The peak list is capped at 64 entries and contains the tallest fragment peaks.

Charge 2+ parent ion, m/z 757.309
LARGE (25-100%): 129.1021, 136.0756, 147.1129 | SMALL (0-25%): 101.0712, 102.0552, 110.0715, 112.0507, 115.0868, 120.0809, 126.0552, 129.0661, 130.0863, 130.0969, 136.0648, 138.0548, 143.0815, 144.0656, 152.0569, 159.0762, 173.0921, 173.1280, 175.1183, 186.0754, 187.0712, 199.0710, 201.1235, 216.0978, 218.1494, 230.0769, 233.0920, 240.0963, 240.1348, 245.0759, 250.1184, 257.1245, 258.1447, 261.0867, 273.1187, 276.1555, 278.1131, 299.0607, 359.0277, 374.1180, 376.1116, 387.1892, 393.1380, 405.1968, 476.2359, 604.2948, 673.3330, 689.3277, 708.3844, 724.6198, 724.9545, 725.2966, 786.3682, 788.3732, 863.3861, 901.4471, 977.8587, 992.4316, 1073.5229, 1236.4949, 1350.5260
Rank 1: YNDEEMQQAEEK (confidence 0.99)
PTMs: none | Formula: C61H92N16O27S | Explained intensity: 57% | Protein match: LD45244p (Tbcb, Q7K1S6) | Position in protein: 159-170 | Measured neutral mass: 1512.603 Da | Residues the ladder does not order: M6-Q7
Annotated peaks: 101.07 = imm(Q) | 102.06 = imm(E) | 129.10 = y1-H2O | 130.09 = y1-NH3 | 136.08 = imm(Y) | 147.11 = y1 | 230.08 = int. ND | 245.08 = int. DE | 250.12 = a2 | 257.12 = int. QQ | 258.14 = y2-H2O | 261.09 = b2-NH3 | 276.16 = y2 | 278.11 = b2 | 374.12 = int. DEE | 376.11 = b3-NH3 | 387.19 = y3-H2O | 393.14 = b3 | 405.20 = y3 | 476.24 = y4 | 604.29 = y5 | 863.39 = y7 | 992.43 = y8 | 1236.49 = y10 | 1350.53 = y11

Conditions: Sample organism: Drosophila melanogaster. The enzyme used for digestion was trypsin. Run on Q Exactive, fragmented with HCD.